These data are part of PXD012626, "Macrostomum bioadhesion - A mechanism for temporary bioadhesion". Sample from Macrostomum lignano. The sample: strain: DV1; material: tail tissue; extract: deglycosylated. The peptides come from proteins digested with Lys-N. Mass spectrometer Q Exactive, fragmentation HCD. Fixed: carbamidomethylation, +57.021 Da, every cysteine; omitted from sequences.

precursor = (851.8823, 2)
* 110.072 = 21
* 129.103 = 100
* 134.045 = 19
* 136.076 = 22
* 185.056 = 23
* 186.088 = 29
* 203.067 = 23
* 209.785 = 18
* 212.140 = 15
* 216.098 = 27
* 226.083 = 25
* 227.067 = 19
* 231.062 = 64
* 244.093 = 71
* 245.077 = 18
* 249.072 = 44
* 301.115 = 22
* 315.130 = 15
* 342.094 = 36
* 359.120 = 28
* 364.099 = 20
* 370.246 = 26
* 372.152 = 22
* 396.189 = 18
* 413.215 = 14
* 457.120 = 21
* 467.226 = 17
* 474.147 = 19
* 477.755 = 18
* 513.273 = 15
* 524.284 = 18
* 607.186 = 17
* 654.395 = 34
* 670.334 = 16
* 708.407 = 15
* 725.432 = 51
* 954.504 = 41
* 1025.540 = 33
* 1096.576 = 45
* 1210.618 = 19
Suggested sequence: KLQGNLAGGDAANEDDD (0.99)
Mods: none
Elemental formula: C67H107N21O31
Calculated monoisotopic mass: 1701.7442 Da
Residues the ladder does not order: K1-Q3, G4-L6, G8-D10
Peak labels:
* 110.072 = 21 "?"
* 129.103 = 100 "?"
* 134.045 = 19 "y1"
* 136.076 = 22 "?"
* 185.056 = 23 "?"
* 186.088 = 29 "int. QG"
* 203.067 = 23 "?"
* 209.785 = 18 "?"
* 212.140 = 15 "?"
* 216.098 = 27 "int. NE-CO"
* 226.083 = 25 "int. NE-H2O"
* 227.067 = 19 "int. ED-H2O"
* 231.062 = 64 "y2-H2O"
* 244.093 = 71 "int. NE"
* 245.077 = 18 "int. ED"
* 249.072 = 44 "y2"
* 301.115 = 22 "int. AGGD"
* 315.130 = 15 "int. ANE"
* 342.094 = 36 "?"
* 359.120 = 28 "int. NED"
* 364.099 = 20 "y3"
* 370.246 = 26 "b3"
* 372.152 = 22 "int. DAAN"
* 396.189 = 18 "?"
* 413.215 = 14 "int. LQGN"
* 457.120 = 21 "?"
* 467.226 = 17 "?"
* 474.147 = 19 "int. NEDD"
* 477.755 = 18 "b10^2"
* 513.273 = 15 "b11^2"
* 524.284 = 18 "b5-NH3"
* 607.186 = 17 "y5"
* 654.395 = 34 "b6"
* 670.334 = 16 "b14^2"
* 708.407 = 15 "b7-NH3"
* 725.432 = 51 "b7"
* 954.504 = 41 "b10"
* 1025.540 = 33 "b11"
* 1096.576 = 45 "b12"
* 1210.618 = 19 "b13"